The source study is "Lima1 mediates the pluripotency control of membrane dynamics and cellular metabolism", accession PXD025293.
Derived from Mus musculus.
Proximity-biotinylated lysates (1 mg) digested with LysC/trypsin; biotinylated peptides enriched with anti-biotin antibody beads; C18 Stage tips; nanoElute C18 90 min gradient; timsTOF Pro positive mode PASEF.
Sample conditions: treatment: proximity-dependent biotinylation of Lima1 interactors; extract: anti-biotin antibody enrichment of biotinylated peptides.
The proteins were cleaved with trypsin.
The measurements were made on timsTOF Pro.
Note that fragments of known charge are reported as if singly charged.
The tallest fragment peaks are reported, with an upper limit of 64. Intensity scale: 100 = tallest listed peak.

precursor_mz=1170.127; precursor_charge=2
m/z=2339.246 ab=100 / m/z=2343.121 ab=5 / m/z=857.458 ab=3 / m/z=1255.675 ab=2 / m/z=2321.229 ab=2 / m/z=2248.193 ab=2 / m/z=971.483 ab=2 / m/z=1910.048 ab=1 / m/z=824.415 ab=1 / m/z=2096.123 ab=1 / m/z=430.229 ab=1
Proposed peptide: AISYFEIFLPTSLPPELHHK (toss-up, 60%)
Measured neutral mass: 2338.239 Da
What each peak is:
  2339.246 precursor+
  857.458 y7+
  1255.675 y11+
  971.483 b8+
  824.415 b7+